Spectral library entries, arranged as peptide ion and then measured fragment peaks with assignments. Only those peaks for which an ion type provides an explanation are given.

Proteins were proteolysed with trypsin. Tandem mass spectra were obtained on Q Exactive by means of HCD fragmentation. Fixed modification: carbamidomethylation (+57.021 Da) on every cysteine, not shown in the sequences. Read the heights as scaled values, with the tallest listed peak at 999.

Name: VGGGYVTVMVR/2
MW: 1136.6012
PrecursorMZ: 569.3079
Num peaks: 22
129.102 460 a2
136.076 693 imm(Y)
157.097 436 b2
173.128 108 int. VT-CO
175.119 490 y1
201.122 123 int. VT
214.118 149 b3
271.140 138 b4
274.187 93 y2
278.113 143 int. GGY
335.135 280 int. GGGY
388.198 69 y3-NH3
405.227 209 y3
406.207 418 a5
434.202 225 b5
504.295 268 y4
605.344 968 y5
704.412 999 y6
867.476 186 y7
924.505 132 y8
981.518 330 y9
1038.540 766 y10
Posterior probability: 0.99

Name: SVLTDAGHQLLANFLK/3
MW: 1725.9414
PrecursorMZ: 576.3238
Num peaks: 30
120.081 160 imm(F)
129.103 87 y1-H2O
130.086 59 y1-NH3
147.113 124 y1
159.113 999 a2
185.165 27 int. VL-CO
187.108 360 b2
187.143 52 int. LT-CO
197.129 24 int. LT-H2O
213.160 23 int. VL
215.139 54 int. LT
260.197 77 y2
300.193 34 b3
407.266 34 y3
521.310 42 y4
542.320 58 y9++
570.830 33 y10++
592.346 84 y5
606.349 114 y11++
663.861 147 y12++
705.438 65 y6
705.874 22 y13-NH3++
714.383 291 y13++
761.923 48 y14-H2O++
762.421 70 y14-NH3++
770.928 389 y14++
818.517 86 y7
929.552 33 y8-NH3
946.574 82 y8
1140.657 30 y10
Posterior probability: 0.99